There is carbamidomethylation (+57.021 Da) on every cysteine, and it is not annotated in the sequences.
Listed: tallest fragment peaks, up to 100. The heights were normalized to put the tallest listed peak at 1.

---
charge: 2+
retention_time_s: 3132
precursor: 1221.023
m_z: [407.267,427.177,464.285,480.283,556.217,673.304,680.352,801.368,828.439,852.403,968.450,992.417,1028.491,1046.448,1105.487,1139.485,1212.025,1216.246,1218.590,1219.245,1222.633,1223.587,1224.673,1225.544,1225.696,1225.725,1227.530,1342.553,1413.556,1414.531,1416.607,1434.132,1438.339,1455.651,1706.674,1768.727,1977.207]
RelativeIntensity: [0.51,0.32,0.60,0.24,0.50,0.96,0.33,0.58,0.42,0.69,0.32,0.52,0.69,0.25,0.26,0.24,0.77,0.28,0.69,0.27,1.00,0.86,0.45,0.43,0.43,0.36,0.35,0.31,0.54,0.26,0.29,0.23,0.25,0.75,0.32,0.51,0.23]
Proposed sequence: LDESEVQNLCNDGDN(+0.98)GSEGFIK (confidence 0.80)
Observed mass: 2440.031 Da
Peaks accounted for:
m/z 673.304: b6
m/z 1212.025: p-H2O++
m/z 852.403: y8
m/z 1028.491: b9
m/z 464.285: y4
m/z 801.368: b7
m/z 1413.556: y13
m/z 407.267: y3
m/z 1768.727: y16
m/z 556.217: b5-H2O
m/z 680.352: y6
m/z 427.177: b4-H2O
m/z 1139.485: y11

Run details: Sample origin: Arabidopsis thaliana. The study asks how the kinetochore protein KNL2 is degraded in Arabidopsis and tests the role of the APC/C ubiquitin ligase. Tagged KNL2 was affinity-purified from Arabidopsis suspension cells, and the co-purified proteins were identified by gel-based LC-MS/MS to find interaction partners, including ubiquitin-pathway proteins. Sample conditions: extract: IgG bead affinity purification, in-gel tryptic digest. Digestion: trypsin. Acquired on maXis.